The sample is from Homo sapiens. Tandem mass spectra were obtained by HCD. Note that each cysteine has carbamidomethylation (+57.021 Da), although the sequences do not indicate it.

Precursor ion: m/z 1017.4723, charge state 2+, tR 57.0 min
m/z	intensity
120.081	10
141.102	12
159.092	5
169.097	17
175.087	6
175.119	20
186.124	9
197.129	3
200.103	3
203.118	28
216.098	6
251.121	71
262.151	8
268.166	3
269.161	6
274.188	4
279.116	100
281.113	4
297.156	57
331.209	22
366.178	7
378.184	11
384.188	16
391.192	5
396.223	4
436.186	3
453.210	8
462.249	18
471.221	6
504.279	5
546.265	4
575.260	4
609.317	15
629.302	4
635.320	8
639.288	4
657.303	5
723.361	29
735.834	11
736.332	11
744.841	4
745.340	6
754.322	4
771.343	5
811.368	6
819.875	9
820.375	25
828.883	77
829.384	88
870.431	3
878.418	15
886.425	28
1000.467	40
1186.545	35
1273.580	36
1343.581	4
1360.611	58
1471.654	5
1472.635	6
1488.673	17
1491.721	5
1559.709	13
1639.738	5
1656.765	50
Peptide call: FMVPAQSSWNYNFMGVR
Chance of being right: 0.99
Modifications: none | Explained intensity: 87% | Bonds covered: 15 of 16 | Protein's organism: Homo sapiens | Measured neutral mass: 2032.930 Da | Residues the ladder does not order: F1-M2
Peak annotations:
120.081 imm F
141.102 int. PA-28
159.092 imm W
169.097 int. PA
175.119 y1
197.129 int. VP
200.103 int. AQ
216.098 int. QS
251.121 a2
268.166 int. VPA
274.188 y2
279.116 b2
297.156 int. PAQ
331.209 y3
378.184 b3
384.188 int. PAQS
396.223 int. VPAQ
462.249 y4
471.221 int. PAQSS
609.317 y5
657.303 b6-17
723.361 y6
735.834 y12-18(2+)
736.332 y12-17(2+)
744.841 y12(2+)
745.340 y12(2+)+i
819.875 y14-18(2+)
820.375 y14-17(2+)
828.883 y14(2+)
829.384 y14(2+)+i
878.418 y15(2+)
886.425 y7
1000.467 y8
1186.545 y9
1273.580 y10
1343.581 y11-17
1360.611 y11
1471.654 y12-17
1488.673 y12
1559.709 y13
1639.738 y14-17
1656.765 y14